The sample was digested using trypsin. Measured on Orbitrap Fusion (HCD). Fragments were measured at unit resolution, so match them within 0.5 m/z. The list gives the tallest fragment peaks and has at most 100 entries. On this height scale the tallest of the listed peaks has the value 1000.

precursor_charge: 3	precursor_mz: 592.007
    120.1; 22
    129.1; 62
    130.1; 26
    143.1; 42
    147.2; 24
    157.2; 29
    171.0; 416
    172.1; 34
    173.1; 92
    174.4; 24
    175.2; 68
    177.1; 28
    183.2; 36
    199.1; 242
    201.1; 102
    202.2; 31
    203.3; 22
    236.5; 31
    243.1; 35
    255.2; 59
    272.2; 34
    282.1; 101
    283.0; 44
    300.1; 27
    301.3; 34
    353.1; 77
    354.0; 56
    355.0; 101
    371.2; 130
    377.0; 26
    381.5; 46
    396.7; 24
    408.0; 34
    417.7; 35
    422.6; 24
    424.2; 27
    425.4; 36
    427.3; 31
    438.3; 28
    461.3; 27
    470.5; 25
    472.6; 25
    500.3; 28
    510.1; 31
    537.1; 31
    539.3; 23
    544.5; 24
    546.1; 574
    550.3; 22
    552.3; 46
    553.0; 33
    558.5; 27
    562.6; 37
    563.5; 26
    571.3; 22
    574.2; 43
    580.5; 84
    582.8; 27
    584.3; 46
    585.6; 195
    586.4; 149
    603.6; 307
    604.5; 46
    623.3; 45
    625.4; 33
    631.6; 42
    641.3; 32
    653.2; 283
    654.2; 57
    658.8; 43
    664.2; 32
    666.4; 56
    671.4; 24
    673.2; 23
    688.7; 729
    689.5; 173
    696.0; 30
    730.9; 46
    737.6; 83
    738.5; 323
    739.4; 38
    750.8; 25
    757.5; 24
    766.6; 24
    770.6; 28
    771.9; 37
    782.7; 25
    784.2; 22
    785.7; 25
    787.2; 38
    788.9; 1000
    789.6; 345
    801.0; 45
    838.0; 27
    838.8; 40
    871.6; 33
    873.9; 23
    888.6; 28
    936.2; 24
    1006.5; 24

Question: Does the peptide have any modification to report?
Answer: None.

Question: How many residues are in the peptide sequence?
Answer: It has 16 residues.

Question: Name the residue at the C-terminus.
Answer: Arginine, i.e. R.

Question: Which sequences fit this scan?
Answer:
1) VVTVAVDAMTFIRPVR [0.99]

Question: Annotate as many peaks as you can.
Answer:
- 120.1: F immonium
- 171.0: a2
- 175.2: y1
- 199.1: b2
- 272.2: a3
- 282.1: b3-H2O
- 300.1: b3
- 371.2: y3
- 546.1: y9++
- 603.6: y10++
- 653.2: y11++
- 688.7: y12++
- 737.6: y13++ or b8-H2O
- 788.9: y14++
- 888.6: y7

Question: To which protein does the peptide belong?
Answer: Acyl-CoA thioesterase (KEC54_14545, A0AAX3W8S2), residues 58 to 73 (other genes whose proteins hold it: 2).

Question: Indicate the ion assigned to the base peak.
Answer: m/z 788.9 = y14++; the last 14 residues (TVAVDAMTFIRPVR), charge 2+.

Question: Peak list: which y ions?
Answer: y1, y3, y7, y9, y10, y11, y12 and y14.